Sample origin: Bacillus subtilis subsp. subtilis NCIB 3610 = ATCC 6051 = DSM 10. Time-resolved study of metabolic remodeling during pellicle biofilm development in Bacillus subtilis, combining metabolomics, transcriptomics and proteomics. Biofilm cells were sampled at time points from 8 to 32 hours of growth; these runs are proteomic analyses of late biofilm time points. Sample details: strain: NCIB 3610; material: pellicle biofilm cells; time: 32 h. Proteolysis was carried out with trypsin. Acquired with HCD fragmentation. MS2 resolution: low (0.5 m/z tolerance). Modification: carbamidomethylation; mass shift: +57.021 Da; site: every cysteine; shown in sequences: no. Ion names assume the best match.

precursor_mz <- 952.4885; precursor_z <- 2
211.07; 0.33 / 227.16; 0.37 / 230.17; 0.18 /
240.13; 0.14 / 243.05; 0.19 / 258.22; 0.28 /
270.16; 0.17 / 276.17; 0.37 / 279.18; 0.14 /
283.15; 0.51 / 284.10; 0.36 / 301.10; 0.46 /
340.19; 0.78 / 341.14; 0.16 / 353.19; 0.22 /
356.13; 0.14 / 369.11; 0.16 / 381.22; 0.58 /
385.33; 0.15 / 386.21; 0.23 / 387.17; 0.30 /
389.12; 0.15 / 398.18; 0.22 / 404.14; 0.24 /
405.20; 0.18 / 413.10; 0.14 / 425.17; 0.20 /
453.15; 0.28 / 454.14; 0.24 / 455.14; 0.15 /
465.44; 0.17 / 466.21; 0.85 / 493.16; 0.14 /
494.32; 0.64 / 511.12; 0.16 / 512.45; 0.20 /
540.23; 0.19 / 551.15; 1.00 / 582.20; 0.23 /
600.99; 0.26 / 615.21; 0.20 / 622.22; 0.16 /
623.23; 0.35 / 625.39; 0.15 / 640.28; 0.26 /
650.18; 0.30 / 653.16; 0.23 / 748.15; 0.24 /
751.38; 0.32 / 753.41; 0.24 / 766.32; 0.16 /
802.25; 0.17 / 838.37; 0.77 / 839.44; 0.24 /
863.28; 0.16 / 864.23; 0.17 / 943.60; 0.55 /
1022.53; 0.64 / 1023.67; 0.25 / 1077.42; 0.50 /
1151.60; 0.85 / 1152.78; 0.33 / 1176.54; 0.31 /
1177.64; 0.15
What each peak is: 276.17 [y(2)], 404.14 [y(3)], 551.15 [y(4)], 751.38 [y(6)], 838.37 [y(7)], 1022.53 [y(9)], 1151.60 [y(10)], 301.10 [b(3)], 398.18 [b(4)], 511.12 [b(5)], 640.28 [b(6)], 753.41 [b(7)], 386.21 [y(3)-18], 387.17 [y(3)-17], 283.15 [b(3)-18], 381.22 [b(4)-17], 493.16 [b(5)-18], 622.22 [b(6)-18], 623.23 [b(6)-17], 943.60 [p-18^2+], 839.44 [y(7) iso1], 1023.67 [y(9) iso1], 1152.78 [y(10) iso1]
Assignment: QGDPIELEALSTVFQEK [0.99]
Elemental formula: C84H134N20O30; Precursor mass error: +2.6 ppm; Share of listed intensity explained: 47%; Bond coverage: 11 of 16; From protein: Polyketide synthase PksL (pksL, Q05470); Location: 3181-3197; Species: Bacillus subtilis